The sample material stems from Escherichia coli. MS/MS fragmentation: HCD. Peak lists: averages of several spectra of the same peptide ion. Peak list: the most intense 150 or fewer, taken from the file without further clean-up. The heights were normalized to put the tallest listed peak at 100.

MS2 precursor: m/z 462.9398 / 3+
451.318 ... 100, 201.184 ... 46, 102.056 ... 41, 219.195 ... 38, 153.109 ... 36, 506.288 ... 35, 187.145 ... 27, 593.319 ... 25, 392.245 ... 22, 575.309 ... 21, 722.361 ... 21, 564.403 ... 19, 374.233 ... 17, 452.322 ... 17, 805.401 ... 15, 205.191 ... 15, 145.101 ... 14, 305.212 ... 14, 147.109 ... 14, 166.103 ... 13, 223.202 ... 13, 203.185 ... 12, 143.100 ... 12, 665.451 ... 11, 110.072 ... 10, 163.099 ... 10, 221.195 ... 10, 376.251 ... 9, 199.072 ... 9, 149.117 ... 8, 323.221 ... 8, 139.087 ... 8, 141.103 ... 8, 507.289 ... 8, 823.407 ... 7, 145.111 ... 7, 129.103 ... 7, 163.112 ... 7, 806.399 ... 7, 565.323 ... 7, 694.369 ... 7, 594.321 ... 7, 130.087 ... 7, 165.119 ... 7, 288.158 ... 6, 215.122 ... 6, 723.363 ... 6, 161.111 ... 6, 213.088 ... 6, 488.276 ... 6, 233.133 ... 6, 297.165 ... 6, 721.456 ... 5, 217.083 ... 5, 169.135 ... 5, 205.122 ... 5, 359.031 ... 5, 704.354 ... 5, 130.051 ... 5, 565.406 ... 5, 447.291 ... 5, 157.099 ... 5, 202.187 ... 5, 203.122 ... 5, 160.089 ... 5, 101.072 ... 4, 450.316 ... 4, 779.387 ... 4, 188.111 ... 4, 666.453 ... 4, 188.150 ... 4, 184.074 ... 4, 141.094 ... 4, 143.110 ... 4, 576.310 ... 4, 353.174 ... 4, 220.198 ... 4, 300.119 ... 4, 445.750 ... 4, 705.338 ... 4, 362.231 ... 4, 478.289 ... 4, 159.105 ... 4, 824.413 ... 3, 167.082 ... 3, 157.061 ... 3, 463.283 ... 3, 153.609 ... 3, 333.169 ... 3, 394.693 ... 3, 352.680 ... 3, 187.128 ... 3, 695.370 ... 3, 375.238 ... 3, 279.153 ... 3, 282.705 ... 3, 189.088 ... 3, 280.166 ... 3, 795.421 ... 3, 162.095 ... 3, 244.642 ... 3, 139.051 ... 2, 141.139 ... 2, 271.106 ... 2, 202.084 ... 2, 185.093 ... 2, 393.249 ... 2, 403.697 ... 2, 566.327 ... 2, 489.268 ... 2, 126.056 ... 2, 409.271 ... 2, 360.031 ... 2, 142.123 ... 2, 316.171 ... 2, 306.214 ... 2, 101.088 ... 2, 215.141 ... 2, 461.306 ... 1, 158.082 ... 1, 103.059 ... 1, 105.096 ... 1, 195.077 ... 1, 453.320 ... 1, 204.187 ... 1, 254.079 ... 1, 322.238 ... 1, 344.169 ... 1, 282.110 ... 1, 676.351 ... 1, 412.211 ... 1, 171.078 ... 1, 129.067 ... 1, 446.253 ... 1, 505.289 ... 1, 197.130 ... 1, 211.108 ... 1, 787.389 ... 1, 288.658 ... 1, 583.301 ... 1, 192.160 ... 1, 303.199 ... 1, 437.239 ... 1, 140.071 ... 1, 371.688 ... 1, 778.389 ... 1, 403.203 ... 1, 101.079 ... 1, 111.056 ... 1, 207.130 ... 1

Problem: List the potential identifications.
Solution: (+304.21)-SNSETIK(+304.21) (0.99)

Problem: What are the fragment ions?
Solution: 451.318 -> y1; 564.403 -> y2; 282.705 -> y2++; 665.451 -> y3; 392.245 -> b1; 506.288 -> b2; 593.319 -> b3; 722.361 -> b4; 823.407 -> b5; 488.276 -> b2-H2O; 575.309 -> b3-H2O; 704.354 -> b4-H2O; 705.338 -> b4-NH3; 805.401 -> b5-H2O; 478.289 -> a2; 565.323 -> a3; 694.369 -> a4; 795.421 -> a5; 102.056 -> imm. E; 305.212 -> whole tag; 103.059 -> imm. E 13C; 306.214 -> whole tag 13C; 393.249 -> b1 13C; 452.322 -> y1 13C; 453.320 -> y1 13C2; 507.289 -> b2 13C; 565.406 -> y2 13C; 566.327 -> a3 13C; 576.310 -> b3-H2O 13C; 594.321 -> b3 13C; 666.453 -> y3 13C; 695.370 -> a4 13C; 723.363 -> b4 13C; 806.399 -> b5-H2O 13C; 824.413 -> b5 13C

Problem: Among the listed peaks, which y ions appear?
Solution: y1, y2 and y3.

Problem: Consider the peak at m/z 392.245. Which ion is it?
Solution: Identity of m/z 392.245: b1 - the first residue (S), charge 1+.

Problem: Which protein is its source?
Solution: Large ribosomal subunit protein uL24 (rplX, P60624), residues 98 to 104.

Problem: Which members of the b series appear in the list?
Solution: b1, b2, b3, b4 and b5.